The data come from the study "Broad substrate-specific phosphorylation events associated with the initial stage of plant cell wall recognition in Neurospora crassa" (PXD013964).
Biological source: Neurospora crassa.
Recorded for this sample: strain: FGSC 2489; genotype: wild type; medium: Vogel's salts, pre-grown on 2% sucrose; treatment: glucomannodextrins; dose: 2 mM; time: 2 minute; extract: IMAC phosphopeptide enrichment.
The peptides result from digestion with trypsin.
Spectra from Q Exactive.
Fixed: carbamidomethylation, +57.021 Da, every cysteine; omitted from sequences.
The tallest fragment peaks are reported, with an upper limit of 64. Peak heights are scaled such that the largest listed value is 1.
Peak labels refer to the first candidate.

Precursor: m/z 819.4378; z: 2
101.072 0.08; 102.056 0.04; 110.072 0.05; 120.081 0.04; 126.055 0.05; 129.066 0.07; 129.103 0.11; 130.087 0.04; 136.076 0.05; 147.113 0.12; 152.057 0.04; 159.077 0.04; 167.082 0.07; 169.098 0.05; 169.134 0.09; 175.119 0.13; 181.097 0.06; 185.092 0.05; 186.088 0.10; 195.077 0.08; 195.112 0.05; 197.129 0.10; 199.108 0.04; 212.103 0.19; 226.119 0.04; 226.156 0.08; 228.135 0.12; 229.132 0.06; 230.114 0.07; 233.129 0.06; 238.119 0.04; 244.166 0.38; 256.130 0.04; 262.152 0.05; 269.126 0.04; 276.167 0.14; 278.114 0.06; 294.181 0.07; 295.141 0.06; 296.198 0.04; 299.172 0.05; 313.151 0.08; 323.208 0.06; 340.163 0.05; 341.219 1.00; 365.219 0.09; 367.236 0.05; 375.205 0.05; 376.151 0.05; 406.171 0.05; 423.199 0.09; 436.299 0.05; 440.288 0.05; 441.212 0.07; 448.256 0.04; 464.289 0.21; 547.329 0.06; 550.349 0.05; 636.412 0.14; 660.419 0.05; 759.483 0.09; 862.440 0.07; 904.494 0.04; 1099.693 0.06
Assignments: 101.072: a2; 129.066: b2; 129.103: y1-H2O; 130.087: y1-NH3; 147.113: y1; 159.077: GT internal; 169.134: PV-CO internal; 195.112: PP internal; 197.129: PV internal; 212.103: b3-H2O; 226.156: y2-H2O; 230.114: b3; 244.166: y2; 294.181: PPV internal; 296.198: VPV internal; 323.208: y3-H2O; 340.163: b4-H2O; 341.219: y3; 365.219: PPVA internal; 367.236: PVAV internal; 440.288: y4; 441.212: b5-H3PO4; 464.289: PPVAV internal; 550.349: y11++; 636.412: y6; 904.494: b10-H3PO4; 1099.693: y11
Likeliest peptide: AGTQT[+79.9663]PPVAVPVVPPK
Estimated probability: 0.98
Molecular formula: C72H121N18O23P; Calculated monoisotopic mass: 1636.8590 Da; Precursor mass error: +1.3 ppm; Share of listed intensity explained: 60%; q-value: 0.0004; Organism: Neurospora crassa; Residues whose order the peaks leave open: A1-G2, Q4-T5, P6-V10, P11-V12